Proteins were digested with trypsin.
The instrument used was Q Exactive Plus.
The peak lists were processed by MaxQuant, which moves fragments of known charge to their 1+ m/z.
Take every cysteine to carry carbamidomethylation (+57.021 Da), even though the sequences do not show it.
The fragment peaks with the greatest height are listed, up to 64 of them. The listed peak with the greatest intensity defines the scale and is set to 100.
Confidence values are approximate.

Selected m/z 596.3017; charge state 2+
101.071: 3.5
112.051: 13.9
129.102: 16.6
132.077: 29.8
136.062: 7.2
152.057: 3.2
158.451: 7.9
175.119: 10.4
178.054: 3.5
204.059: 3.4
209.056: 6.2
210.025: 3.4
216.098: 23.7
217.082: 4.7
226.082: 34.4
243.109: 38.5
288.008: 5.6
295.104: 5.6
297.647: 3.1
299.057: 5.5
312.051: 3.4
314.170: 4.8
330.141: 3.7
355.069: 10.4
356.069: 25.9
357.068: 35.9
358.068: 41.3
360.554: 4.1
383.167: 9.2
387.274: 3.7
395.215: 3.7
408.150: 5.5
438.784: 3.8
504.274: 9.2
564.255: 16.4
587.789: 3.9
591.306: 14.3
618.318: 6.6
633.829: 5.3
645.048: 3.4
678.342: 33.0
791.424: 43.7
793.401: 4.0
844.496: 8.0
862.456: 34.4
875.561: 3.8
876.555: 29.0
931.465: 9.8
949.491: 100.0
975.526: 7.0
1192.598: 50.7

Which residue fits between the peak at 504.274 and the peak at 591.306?
The two peaks differ by 87.032; this matches serine (S), residue mass 87.032.

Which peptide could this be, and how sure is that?
NQSALSSSIER
Confidence: confident

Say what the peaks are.
175.119 [y1]; 504.274 [y4]; 591.306 [y5]; 678.342 [y6]; 791.424 [y7]; 862.456 [y8]; 949.491 [y9]; 243.109 [b2]; 330.141 [b3]; 226.082 [b2-NH3]; 383.167 [b4-H2O]; 587.789 [prec-NH3^2]; 216.098 [int QS]; 101.071 [imm Q]

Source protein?
Flagellin (fliC, P04949), residues 21 to 31.

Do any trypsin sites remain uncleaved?
It has none.

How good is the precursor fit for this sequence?
The computed m/z is 596.3018; the error is therefore -0.2 ppm.

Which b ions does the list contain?
b2 and b3.